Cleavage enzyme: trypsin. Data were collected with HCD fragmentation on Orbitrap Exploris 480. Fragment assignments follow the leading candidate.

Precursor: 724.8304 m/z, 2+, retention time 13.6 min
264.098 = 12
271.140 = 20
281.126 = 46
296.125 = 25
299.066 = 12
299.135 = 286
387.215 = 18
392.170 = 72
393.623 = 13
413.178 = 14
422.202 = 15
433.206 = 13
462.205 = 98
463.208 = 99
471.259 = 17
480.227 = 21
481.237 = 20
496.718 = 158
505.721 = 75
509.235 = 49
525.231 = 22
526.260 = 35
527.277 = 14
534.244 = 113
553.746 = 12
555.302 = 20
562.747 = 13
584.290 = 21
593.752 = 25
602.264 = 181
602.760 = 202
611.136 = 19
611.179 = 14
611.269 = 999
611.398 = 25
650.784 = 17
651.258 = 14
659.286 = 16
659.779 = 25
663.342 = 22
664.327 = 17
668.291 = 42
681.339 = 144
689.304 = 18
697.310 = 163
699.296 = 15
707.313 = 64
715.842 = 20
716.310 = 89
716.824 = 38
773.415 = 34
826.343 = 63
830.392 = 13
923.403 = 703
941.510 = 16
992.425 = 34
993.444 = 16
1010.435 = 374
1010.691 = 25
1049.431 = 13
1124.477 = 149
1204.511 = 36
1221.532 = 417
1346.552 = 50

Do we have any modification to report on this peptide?
Yes, report carbamidomethylation on C12.

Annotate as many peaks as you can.
392.17 → y3 +GC[+57.0215]R
463.21 → y4 +A
534.24 → y5 +A
697.31 → y6 +Y
826.34 → y7 +E
923.40 → y8 +P
462.21 → y8 2+
1010.44 → y9 +S
505.72 → y9 2+
1124.48 → y10 +N
562.75 → y10 2+
1221.53 → y11 +P
611.27 → y11 2+
668.29 → y12 2+ +N
526.26 → b5
992.43 → y9-H2O
496.72 → y9-H2O 2+
1204.51 → y11-NH3
602.26 → y11-H2O 2+
602.76 → y11-NH3 2+
659.29 → y12-H2O 2+
659.78 → y12-NH3 2+
422.20 → b4-NH3
509.24 → b5-NH3
281.13 → int. PNS-H2O
299.14 → int. PNS
413.18 → int. NPNS
525.23 → int. PNSPE

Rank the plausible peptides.
LNPNSPEYAAGC[+57.0215]R (99%)

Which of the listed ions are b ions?
b5.

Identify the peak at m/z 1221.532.
Identity of m/z 1221.532: y11 - the last 11 residues (PNSPEYAAGCR), charge 1+.

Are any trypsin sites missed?
Missed cleavages: none.

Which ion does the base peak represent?
The peak at m/z 611.269 belongs to y11 2+, i.e. the last 11 residues (PNSPEYAAGCR), charge 2+.